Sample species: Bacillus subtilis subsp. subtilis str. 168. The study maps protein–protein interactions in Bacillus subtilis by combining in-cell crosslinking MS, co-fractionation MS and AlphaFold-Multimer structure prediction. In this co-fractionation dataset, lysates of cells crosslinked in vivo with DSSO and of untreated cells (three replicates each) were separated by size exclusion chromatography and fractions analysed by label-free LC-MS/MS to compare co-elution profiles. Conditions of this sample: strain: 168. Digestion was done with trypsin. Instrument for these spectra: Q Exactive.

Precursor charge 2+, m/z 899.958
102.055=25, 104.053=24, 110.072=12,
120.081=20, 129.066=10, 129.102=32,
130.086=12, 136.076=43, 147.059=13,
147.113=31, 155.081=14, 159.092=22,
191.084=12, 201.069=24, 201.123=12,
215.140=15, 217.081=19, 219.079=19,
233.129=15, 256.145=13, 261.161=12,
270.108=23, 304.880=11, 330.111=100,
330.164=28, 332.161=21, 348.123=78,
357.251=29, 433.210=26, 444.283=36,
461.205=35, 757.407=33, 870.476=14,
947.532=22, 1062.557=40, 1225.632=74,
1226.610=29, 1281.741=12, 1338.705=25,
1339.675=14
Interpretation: MSEIIYN[Deamidated]GLWFSPLK (prob. 99%)
PTMs: deamidation on N7
Chemical formula: C86H127N17O23S
Monoisotopic mass: 1797.9011 Da
Bonds covered: 9 of 14
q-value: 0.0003
Protein: Argininosuccinate synthase (argG, O34347)
Residues: 307-321
Species: Bacillus subtilis
Peaks accounted for: 147.113 = y_1, 357.251 = y_3, 444.283 = y_4, 947.532 = y_8, 1062.557 = y_9, 1225.632 = y_10, 1338.705 = y_11, 219.079 = b_2, 348.123 = b_3, 461.205 = b_4, 129.102 = y_1-H2O, 130.086 = y_1-NH3, 201.069 = b_2-H2O, 330.111 = b_3-H2O, 191.084 = a_2, 433.210 = a_4, 217.081 = int(SE), 330.164 = int(SEI), 332.161 = int(FSP), 102.055 = imm. E, 104.053 = imm. M, 120.081 = imm. F, 136.076 = imm. Y, 159.092 = imm. W